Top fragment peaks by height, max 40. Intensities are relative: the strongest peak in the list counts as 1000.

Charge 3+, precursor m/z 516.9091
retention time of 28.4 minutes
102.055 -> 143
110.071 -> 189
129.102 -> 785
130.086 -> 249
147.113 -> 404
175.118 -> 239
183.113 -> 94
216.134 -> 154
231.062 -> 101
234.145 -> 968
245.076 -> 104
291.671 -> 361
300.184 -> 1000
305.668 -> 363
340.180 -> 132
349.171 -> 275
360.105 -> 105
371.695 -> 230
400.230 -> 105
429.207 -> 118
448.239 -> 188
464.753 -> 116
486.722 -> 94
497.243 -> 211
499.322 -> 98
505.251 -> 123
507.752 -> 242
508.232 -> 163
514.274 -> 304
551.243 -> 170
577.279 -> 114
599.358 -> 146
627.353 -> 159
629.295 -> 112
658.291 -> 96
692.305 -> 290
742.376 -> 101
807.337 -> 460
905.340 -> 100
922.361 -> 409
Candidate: RKDNLN[+0.9840]DDEVDSK
Confidence in the match: secure, 99%
Modified residues: deamidation on N6 | Chemical formula: C61H101N19O28 | Monoisotopic mass: 1547.7063 Da | Precursor error: -0.6 ppm | Bonds covered: 10 of 12 | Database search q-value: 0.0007 | Organism: Mus musculus | Residues the ladder does not order: R1-D3
Peak identities: Imm-E (102.055); y1-18 (129.102); y1-17 (130.086); y1 (147.113); y2-18 (216.134); N[+0.9840]D internal (231.062); y2 (234.145); DE internal (245.076); b5-17^2 (305.668); y3 (349.171); DDE internal (360.105); b6^2 (371.695); b3 (400.230); b7^2 (429.207); y4 (448.239); b8^2 (486.722); b4-17 (497.243); b4 (514.274); b9^2 (551.243); y5 (577.279); a5 (599.358); b5 (627.353); b11^2 (658.291); y6 (692.305); b6 (742.376); y7 (807.337); y8-17 (905.340); y8 (922.361)

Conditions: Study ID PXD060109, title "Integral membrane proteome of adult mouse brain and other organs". The analysed material came from Mus musculus. Label-free quantitative proteomics of integral membrane fractions from brain and other organs of adult wild-type mice, used to compare the abundance of calcium transport systems (PMCA, NCX, SERCA) across tissues. There is one run per tissue. The sample: genotype: wild type; material: spleen; extract: integral membrane fraction (carbonate-extracted); time: adult. The digesting enzyme was trypsin.